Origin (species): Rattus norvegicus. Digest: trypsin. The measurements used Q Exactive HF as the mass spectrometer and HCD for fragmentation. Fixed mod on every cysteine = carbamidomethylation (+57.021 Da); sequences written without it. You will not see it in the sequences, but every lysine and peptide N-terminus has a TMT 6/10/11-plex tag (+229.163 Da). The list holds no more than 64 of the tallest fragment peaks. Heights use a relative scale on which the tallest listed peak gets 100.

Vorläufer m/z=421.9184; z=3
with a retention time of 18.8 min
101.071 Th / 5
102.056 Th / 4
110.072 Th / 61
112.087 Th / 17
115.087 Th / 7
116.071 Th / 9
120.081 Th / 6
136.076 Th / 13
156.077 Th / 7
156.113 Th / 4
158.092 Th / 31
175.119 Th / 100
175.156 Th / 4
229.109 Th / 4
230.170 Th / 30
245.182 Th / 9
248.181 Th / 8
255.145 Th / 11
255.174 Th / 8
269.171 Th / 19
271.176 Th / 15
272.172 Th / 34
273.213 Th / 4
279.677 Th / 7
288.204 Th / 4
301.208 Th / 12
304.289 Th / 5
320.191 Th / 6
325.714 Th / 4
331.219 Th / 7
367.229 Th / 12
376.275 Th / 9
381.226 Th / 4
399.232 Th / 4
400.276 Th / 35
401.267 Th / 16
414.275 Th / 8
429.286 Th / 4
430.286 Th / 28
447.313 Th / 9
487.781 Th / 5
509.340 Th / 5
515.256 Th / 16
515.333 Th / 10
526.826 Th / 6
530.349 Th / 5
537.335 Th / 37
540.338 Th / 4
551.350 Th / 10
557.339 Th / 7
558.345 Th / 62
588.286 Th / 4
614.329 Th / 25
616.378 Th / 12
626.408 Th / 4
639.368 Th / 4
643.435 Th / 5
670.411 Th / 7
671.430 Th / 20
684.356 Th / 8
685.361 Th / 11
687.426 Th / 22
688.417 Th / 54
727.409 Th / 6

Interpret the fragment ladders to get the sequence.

Precursor record: m/z 421.9184 | charge 3+ | neutral mass 1262.733 Da.

y series from the C-terminal end, starting value H2O + H+ (19.018):
y1 175.119: +156.101 = R
y2 272.172: +97.053 = P
y4 515.256: +243.084 = a gap (could be D + Q, or E + N, or G + W, in either order)
y5 614.329: +99.073 = V
y6 727.409: +113.080 = L/I
Subtracting the last y ion from MH+: 536.33 = a gap that this step does not resolve

b series, N-terminal end first, starting from the mass of a proton (1.007):
b1 301.208: +300.201 = A with the terminal +229.16
b2 400.276: +99.068 = V
b3 537.335: +137.059 = H

From these steps alone: AVHLV[243.084]PR. L stands for leucine or isoleucine, which have the same mass.

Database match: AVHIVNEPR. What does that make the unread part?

- NE: calculated 243.086, observed 243.084
Peptide mass: 1262.730 Da (calculated).

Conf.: firm, 99%
Labelled peaks: y1 175.119 | y2 272.172 | y4 515.256 | y5 614.329 | y6 727.409 | b1 301.208 | b2 400.276 | b3 537.335 | b3²⁺ 269.171 | b4²⁺ 325.714 | y1-NH3 158.092 | y2-NH3 255.145 | b7-H2O²⁺ 487.781 | a1 273.213 | a3 509.340 | immonium E 102.056 | immonium H 110.072 | immonium R-NH3 112.087 | cleaved tag 230.170